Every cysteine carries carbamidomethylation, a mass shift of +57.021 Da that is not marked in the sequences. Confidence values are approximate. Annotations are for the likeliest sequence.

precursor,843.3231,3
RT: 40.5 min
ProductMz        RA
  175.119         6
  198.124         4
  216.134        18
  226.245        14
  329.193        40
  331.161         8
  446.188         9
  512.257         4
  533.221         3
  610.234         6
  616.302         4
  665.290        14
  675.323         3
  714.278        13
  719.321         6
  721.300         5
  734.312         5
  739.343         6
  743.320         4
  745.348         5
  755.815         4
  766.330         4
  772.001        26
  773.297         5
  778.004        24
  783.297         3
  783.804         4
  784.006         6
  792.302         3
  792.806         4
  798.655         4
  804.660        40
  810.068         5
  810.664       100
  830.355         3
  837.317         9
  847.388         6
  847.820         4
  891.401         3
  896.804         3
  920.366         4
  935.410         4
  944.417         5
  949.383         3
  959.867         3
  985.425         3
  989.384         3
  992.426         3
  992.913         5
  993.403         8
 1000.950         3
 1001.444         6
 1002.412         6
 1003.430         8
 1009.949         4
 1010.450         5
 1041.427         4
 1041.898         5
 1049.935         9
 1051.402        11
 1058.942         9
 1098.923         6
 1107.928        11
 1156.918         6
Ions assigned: 175.119 y1, 329.193 y3, 610.234 y6, 773.297 y7, 920.366 y8, 714.278 y12^2+, 1041.898 y18^2+, 1156.918 y20^2+, 216.134 b2, 331.161 b3, 446.188 b4, 533.221 b5, 719.321 b7, 721.300 b13^2+, 959.867 b16^2+, 512.257 y6-H3PO4, 675.323 y7-H3PO4, 989.384 y9-H3PO4, 665.290 y12-H3PO4^2+, 792.302 y14-H3PO4^2+, 896.804 y15-NH3^2+, 949.383 y17-H3PO4^2+, 1107.928 y20-H3PO4^2+, 198.124 b2-H2O, 830.355 b8-NH3, 1003.430 b10-H3PO4, 755.815 b14-H3PO4^2+, 1051.402 b19-H3PO4^2+, 810.664 prec-H3PO4^3+, 837.317 prec-H2O^3+, 792.806 y14-H3PO4^2+ M+1
Rank 1: SKDDSSVQSS[+79.9663]PSRS[+79.9663]FYGGS[+79.9663]PGR
Estimated confidence: more likely than not
Competing matches: SKDDSSVQS[+79.9663]SPSRS[+79.9663]FYGGS[+79.9663]PGR [less likely]; SKDDSSVQSS[+79.9663]PS[+79.9663]RSFYGGS[+79.9663]PGR [less likely]
Localization is not certain.
Observed mass: 2526.947 Da

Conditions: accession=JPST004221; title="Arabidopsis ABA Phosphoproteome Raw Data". Organism: Arabidopsis thaliana. Sample details: strain: Col-0; genotype: wild type; material: shoot; treatment: abscisic acid (ABA); dose: 50 µM; time: 90 min; extract: phosphopeptide enrichment (HAMMOC). Digested with trypsin. Instrument: Q Exactive; fragmentation: HCD.